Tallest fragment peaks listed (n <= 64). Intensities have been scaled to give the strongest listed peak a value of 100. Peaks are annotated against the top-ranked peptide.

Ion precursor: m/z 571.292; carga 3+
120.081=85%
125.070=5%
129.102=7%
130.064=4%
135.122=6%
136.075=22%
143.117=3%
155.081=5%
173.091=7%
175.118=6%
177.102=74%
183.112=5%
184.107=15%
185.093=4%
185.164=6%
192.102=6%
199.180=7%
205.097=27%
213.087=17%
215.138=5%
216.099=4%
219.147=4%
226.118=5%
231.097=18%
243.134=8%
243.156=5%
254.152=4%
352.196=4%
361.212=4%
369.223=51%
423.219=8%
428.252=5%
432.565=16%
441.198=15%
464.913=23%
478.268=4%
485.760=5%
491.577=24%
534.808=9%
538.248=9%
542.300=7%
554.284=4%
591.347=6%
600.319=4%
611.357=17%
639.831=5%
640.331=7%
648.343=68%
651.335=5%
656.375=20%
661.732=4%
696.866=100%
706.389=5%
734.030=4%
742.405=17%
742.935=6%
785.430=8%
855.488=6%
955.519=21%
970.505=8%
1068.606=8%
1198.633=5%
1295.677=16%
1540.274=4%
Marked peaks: 696.866 -> y(12) 2+, 120.081 -> imm(F), 177.102 -> a(2), 648.343 -> y(11) 2+, 369.223 -> y(3), 205.097 -> b(2), 464.913 -> y(12) 3+, 611.357 -> y(5), 742.405 -> y(6), 213.087 -> internal PD, 1295.677 -> y(11), 441.198 -> internal PDLD, 538.248 -> internal PPDLD, 970.505 -> y(8), 542.300 -> y(9) 2+, 640.331 -> y(11)-NH3 2+ isotope, 175.118 -> y(1), 855.488 -> y(7), 428.252 -> y(7) 2+, 651.335 -> internal PPDLDI, 485.760 -> y(8) 2+, 639.831 -> y(11)-NH3 2+, 1198.633 -> y(10), 185.093 -> internal PD-CO, 554.284 -> internal PDLDI, 352.196 -> y(3)-NH3
ID: GFNPPDLDIMNKPPR with an M+1 precursor (more likely than not) or GFN(deam)PPDLDIMNKPPR (less likely)
From protein: Sarcoplasmic/endoplasmic reticulum calcium ATPase 2 (ATP2A2, P16615); Measured neutral mass: 1710.854 Da (M+1 peak)

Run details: Derived from Homo sapiens. Fragmentation type: HCD.